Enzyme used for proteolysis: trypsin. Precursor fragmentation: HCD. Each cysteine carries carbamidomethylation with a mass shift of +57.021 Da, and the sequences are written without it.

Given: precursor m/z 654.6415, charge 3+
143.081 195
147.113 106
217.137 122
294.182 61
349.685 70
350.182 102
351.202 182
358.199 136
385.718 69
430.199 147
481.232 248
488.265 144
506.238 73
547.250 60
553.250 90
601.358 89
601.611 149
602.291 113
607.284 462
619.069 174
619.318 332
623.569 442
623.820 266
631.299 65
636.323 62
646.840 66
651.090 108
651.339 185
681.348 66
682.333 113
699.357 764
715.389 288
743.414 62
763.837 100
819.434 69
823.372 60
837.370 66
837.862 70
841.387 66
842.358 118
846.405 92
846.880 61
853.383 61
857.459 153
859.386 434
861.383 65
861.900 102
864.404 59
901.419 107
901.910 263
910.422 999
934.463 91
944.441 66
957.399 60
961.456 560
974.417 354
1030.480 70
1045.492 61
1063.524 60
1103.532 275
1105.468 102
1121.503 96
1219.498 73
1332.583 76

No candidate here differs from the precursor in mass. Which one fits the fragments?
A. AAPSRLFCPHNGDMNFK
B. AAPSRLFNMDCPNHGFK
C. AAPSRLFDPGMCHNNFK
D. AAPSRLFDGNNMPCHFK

Answer: B
Count the b and y ions that match: 7 for A, 17 for B, 7 for C and 7 for D.

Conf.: secure
Peaks accounted for:
m/z 143.081: b2
m/z 147.113: y1
m/z 294.182: y2
m/z 350.182: y6^2
m/z 351.202: y3
m/z 430.199: y7^2
m/z 488.265: y4
m/z 553.250: PNHGF internal
m/z 607.284: y15^3
m/z 682.333: y6-NH3
m/z 699.357: y6
m/z 715.389: PSRLFN internal
m/z 743.414: b7
m/z 842.358: y7-NH3
m/z 853.383: y14-NH3^2
m/z 857.459: b8
m/z 859.386: y7
m/z 861.900: y14^2
m/z 901.419: y15-H2O^2
m/z 901.910: y15-NH3^2
m/z 910.422: y15^2
m/z 957.399: y8-NH3
m/z 974.417: y8
m/z 1103.532: b10
m/z 1105.468: y9
m/z 1219.498: y10